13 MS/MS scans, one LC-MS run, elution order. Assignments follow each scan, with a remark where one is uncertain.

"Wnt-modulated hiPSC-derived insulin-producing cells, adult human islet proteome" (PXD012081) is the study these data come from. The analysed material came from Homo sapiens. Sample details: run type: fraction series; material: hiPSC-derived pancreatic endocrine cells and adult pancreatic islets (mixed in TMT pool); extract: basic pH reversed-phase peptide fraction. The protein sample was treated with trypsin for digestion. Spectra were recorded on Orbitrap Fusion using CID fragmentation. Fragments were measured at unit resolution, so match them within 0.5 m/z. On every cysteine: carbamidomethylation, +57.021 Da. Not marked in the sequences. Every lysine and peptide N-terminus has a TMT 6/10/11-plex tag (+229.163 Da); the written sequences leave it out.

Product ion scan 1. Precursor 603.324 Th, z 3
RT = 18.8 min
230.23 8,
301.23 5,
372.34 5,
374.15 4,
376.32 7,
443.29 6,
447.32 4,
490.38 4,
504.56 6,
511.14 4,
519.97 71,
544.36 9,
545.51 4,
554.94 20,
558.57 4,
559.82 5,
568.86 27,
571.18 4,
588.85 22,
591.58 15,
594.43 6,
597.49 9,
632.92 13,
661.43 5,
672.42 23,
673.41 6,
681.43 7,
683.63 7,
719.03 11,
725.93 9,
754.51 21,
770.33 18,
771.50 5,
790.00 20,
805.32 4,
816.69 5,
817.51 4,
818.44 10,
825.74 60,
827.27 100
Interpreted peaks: 376.32 is y1; 544.36 is b3; 545.51 is b3 isotope; 559.82 is y7-H2O^2+; 568.86 is y7^2+; 597.49 is p-H2O^3+; 632.92 is y8^2+; 672.42 is b4; 673.41 is b4 isotope
Potential peptides: {"NISQELNM(ox)EQK": "55%"}

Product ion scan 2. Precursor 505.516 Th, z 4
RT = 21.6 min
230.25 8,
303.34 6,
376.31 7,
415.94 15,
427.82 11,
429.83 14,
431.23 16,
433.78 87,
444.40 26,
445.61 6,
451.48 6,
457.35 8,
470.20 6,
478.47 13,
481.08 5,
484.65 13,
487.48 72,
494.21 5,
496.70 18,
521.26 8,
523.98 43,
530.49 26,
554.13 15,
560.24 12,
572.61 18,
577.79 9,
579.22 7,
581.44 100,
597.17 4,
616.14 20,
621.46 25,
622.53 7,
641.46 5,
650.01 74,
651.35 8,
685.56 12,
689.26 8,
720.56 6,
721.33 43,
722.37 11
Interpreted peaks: 429.83 is b5^2+; 431.23 is y4; 433.78 is y9^3+; 444.40 is b7^3+; 457.35 is y10^3+; 487.48 is b6^2+ or b8^3+; 523.98 is y7^2+; 530.49 is b9^3+; 554.13 is b10^3+; 560.24 is y5; 577.79 is b11^3+; 579.22 is b2; 581.44 is y8^2+; 650.01 is y9^2+; 685.56 is y10^2+; 689.26 is y6; 721.33 is b4 or y11^2+
Potential peptides: {"YWAAHDKEEAANR": "99%"}
Formula: C84[13C]8H137N23[15N]2O26; Matched intensity: 71%; Cleavages seen: 10 of 12

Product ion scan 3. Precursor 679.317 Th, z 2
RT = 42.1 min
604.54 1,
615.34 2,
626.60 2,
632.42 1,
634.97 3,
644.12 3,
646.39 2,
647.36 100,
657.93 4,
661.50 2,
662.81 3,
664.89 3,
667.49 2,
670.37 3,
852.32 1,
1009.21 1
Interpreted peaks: 670.37 is p-H2O^2+
Potential peptides: {"EM(ox)PCFCLR": "60%"}

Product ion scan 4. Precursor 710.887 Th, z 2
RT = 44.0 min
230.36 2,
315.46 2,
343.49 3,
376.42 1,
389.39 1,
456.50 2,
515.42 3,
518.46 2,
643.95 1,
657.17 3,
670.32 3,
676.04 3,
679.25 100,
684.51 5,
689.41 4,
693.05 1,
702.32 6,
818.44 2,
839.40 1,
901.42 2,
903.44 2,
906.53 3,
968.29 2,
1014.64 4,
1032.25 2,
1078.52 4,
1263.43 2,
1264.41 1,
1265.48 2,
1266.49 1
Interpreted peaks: 343.49 is b1; 389.39 is y3; 518.46 is y4; 1014.64 is b7-H2O; 1078.52 is y9
Potential peptides: {"ILM(ox)GNEELTR": "90%"}
Formula: C57[13C]4H106N15[15N]O20S; Matched intensity: 8%; Cleavages seen: 3 of 9

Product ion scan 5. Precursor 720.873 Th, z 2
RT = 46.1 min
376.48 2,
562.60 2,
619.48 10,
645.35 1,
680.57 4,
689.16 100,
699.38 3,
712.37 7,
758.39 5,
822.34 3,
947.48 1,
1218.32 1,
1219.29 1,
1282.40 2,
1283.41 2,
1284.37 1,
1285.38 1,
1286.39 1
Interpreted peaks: 376.48 is y1; 562.60 is y2; 619.48 is b3
Potential peptides: {"NCDLM(ox)WK": "90%"}
Formula: C57[13C]8H103N13[15N]2O17S2; Matched intensity: 9%; Cleavages seen: 3 of 6

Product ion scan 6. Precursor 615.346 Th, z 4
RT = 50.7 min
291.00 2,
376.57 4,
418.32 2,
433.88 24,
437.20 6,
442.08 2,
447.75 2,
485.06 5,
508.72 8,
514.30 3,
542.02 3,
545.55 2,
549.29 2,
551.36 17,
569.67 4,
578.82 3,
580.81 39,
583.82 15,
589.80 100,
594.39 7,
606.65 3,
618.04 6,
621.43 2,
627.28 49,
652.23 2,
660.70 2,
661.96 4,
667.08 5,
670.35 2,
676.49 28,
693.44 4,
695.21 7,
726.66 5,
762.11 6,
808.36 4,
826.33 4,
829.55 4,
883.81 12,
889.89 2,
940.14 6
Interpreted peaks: 376.57 is y1; 508.72 is b10^3+; 551.36 is b11^3+; 580.81 is y3; 589.80 is b12^3+; 627.28 is b13^3+; 676.49 is y4-NH3 or b14^3+; 693.44 is y4; 726.66 is b9^2+; 762.11 is b10^2+; 826.33 is b11^2+; 883.81 is b12^2+; 940.14 is b13^2+
Potential peptides: {"KAVDQHNAEAQDIFGK": "99%"}
Formula: C100[13C]12H179N26[15N]3O32; Matched intensity: 70%; Cleavages seen: 6 of 15

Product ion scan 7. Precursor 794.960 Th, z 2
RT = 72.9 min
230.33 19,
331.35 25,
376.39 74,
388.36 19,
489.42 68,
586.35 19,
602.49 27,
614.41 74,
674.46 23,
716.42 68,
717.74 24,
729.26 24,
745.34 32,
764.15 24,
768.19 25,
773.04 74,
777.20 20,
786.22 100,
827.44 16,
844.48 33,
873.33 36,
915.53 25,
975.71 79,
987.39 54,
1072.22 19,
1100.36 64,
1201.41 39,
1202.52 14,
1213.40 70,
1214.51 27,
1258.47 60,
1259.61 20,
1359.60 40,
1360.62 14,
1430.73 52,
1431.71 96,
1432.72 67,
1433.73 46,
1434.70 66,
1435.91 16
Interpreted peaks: 331.35 is b1; 376.39 is y1; 388.36 is b2; 489.42 is y2; 586.35 is a4; 602.49 is y3; 614.41 is b4; 716.42 is y4; 745.34 is b5; 786.22 is p-H2O^2+; 827.44 is y5-NH3; 844.48 is y5; 873.33 is b6; 975.71 is y6; 987.39 is b7; 1100.36 is b8; 1201.41 is y8; 1202.52 is y8 isotope; 1213.40 is b9; 1214.51 is b9 isotope; 1258.47 is y9; 1259.61 is y9 isotope
Potential peptides: {"TGPEMQNILK": "99%"}
Formula: C64[13C]8H123N15[15N]2O20S; Matched intensity: 60%; Cleavages seen: 8 of 9

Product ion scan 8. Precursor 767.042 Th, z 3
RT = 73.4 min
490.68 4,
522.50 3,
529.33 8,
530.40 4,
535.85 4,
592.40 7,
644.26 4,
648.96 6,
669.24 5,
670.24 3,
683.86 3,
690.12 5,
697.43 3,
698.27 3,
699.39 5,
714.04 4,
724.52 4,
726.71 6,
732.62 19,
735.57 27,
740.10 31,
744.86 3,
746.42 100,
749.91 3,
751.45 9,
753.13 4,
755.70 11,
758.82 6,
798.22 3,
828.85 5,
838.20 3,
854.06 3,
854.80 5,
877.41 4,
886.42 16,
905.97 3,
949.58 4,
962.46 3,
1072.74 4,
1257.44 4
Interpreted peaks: 522.50 is y9^2+; 529.33 is y5; 592.40 is b4-H2O; 697.43 is b11^2+
Potential peptides: {"GLPLEVSSEDHM(ox)DDGSPIR": "90%"}
Formula: C93[13C]4H156N25[15N]O36S; Matched intensity: 6%; Cleavages seen: 3 of 18

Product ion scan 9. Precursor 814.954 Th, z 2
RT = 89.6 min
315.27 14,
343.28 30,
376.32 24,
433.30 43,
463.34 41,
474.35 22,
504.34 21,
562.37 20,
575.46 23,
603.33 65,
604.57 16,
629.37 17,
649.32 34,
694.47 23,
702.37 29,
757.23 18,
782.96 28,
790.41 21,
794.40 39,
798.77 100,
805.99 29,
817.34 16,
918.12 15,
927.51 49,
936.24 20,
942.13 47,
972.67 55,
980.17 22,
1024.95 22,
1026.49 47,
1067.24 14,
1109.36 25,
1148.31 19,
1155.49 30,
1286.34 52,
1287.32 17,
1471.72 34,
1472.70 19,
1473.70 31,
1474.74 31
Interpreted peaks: 315.27 is a1; 343.28 is b1; 376.32 is y1; 463.34 is y2; 474.35 is b2; 562.37 is y3; 575.46 is a3; 603.33 is b3; 649.32 is y4; 702.37 is b4; 805.99 is p-H2O^2+; 817.34 is b5; 927.51 is y6; 1026.49 is y7; 1155.49 is y8; 1286.34 is y9; 1287.32 is y9 isotope
Potential peptides: {"IMEVDYSVSK": "99%"}
Formula: C67[13C]8H123N13[15N]2O22S; Matched intensity: 44%; Cleavages seen: 9 of 9

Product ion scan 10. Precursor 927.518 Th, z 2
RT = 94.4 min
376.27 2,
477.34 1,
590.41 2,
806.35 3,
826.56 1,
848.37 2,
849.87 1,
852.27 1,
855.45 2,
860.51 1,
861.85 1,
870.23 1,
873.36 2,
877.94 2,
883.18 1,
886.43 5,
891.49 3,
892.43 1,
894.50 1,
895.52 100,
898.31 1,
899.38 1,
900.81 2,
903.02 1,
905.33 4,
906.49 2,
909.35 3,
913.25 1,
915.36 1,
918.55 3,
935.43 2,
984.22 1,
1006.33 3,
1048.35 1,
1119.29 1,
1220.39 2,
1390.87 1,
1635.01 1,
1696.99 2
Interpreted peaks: 806.35 is y5; 848.37 is b6; 891.49 is a7; 1006.33 is y7; 1220.39 is y9
Potential peptides: {"SM(ox)GLTLAESELTK": "90%"}
Formula: C74[13C]8H142N16[15N]2O27S; Matched intensity: 8%; Cleavages seen: 3 of 12

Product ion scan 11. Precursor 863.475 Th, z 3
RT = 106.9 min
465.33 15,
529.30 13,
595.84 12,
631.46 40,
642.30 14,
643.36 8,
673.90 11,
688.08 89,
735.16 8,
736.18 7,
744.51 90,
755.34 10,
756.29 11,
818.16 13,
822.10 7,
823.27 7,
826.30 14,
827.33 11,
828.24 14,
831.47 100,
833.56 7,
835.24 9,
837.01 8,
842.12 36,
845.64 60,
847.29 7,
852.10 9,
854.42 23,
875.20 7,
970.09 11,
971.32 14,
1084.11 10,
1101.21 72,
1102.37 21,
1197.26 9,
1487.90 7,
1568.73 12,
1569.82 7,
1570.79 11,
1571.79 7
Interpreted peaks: 465.33 is b5^2+; 529.30 is y4-NH3; 595.84 is b7^2+; 631.46 is b8^2+; 688.08 is b9^2+; 744.51 is b10^2+; 818.16 is y7; 875.20 is y8; 1487.90 is b10
Potential peptides: {"AVGKDNFALIPEGTNGIEER": "90%"}
Formula: C108[13C]8H188N28[15N]2O36; Matched intensity: 34%; Cleavages seen: 7 of 19

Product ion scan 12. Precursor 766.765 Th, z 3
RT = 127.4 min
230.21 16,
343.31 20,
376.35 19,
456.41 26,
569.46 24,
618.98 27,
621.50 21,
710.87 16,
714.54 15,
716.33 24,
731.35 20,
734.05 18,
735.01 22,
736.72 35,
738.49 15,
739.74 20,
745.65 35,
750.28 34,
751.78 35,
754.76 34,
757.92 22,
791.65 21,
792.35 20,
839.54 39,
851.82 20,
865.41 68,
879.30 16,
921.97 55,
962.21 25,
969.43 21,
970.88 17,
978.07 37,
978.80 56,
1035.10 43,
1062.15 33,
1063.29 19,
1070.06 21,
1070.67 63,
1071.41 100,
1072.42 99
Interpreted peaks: 343.31 is b1; 376.35 is y1; 456.41 is b2; 569.46 is b3; 618.98 is y6^2+; 621.50 is y3; 710.87 is b8^2+; 716.33 is b4; 750.28 is y4; 791.65 is y9^2+; 839.54 is b10^2+; 865.41 is y10^2+; 879.30 is y5; 921.97 is y11^2+; 962.21 is b12^2+; 969.43 is y12-H2O^2+; 978.80 is y12^2+
Potential peptides: {"ILLFGCEKEEMNK": "99%"}
Formula: C94[13C]12H175N20[15N]3O28S2; Matched intensity: 40%; Cleavages seen: 9 of 12

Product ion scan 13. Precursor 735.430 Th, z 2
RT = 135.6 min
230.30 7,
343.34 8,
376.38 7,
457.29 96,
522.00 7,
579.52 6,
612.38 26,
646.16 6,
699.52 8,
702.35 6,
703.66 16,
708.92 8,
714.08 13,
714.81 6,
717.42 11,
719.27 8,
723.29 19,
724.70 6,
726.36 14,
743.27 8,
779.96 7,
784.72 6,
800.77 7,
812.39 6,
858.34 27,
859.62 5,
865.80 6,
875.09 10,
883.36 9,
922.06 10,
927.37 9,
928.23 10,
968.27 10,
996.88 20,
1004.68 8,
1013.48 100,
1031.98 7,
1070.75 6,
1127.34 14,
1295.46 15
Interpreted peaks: 343.34 is b1; 457.29 is y4-NH3; 612.38 is b4; 699.52 is b5; 726.36 is p-H2O^2+; 812.39 is b6; 858.34 is y8; 883.36 is b7; 1070.75 is y10; 1127.34 is y11; 1295.46 is b11
Potential peptides: {"LGPDSLALALDR": "99%"}
Formula: C62[13C]4H113N16[15N]O20; Matched intensity: 40%; Cleavages seen: 7 of 11